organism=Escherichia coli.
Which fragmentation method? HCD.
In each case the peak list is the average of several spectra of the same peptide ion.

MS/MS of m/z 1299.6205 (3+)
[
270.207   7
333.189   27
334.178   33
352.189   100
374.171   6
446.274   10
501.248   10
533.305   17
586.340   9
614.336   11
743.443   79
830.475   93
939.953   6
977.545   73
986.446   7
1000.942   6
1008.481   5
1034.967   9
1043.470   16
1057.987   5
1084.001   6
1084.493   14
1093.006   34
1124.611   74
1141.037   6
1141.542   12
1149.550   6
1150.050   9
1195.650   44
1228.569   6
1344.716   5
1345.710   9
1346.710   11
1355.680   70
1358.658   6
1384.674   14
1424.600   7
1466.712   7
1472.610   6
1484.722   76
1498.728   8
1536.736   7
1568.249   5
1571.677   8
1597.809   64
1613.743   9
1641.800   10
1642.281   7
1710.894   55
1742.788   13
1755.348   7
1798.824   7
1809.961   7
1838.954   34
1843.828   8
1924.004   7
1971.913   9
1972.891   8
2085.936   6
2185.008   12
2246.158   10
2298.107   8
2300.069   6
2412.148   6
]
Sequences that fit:
#1 ALAMGGIFGGEHSGVN(+0.98)DETQN(+0.98)VLLEC(+57.02)AFFSPLSITGR	0.70
#2 ALAMGGIFGGEHSGVNDETQ(+0.98)N(+0.98)VLLEC(+57.02)AFFSPLSITGR	0.30
The fragments leave the site open.
Protein match: Phenylalanine--tRNA ligase beta subunit (pheT, P07395) | Taxon: Escherichia coli
Fragment annotation under the best match:
y3	333.189
y4	446.274
b6	501.248
y5	533.305
a7	586.340
b7	614.336
y7	743.443
y8	830.475
y9	977.545
y10	1124.611
b12	1141.542
y11	1195.650
y12	1355.680
b15	1384.674
y13-H2O	1466.712
y13	1484.722
y14	1597.809
y30(2+)	1642.281
y15	1710.894
y16	1809.961
b20	1972.891
b23	2300.069